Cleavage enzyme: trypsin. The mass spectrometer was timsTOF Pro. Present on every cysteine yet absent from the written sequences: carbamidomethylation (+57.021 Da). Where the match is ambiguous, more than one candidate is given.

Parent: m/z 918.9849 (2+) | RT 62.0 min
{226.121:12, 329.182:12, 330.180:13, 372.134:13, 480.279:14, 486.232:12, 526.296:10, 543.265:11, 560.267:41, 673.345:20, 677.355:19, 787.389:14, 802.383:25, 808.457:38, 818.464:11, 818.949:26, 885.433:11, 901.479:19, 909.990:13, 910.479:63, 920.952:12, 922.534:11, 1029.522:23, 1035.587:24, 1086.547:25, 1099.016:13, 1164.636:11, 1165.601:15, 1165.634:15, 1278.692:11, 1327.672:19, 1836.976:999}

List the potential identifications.
SNKTEIENIGAGIYSLK
Reliability: 99%

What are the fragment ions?
330.180 [b3], 560.267 [b5], 673.345 [b6], 802.383 [b7], 808.457 [y8], 818.464 [y15²⁺], 909.990 [precursor-H2O²⁺], 910.479 [precursor-NH3²⁺], 1029.522 [b9], 1035.587 [y10], 1086.547 [b10], 1164.636 [y11], 1165.634 [y11 iso1], 1327.672 [b13], 1836.976 [precursor]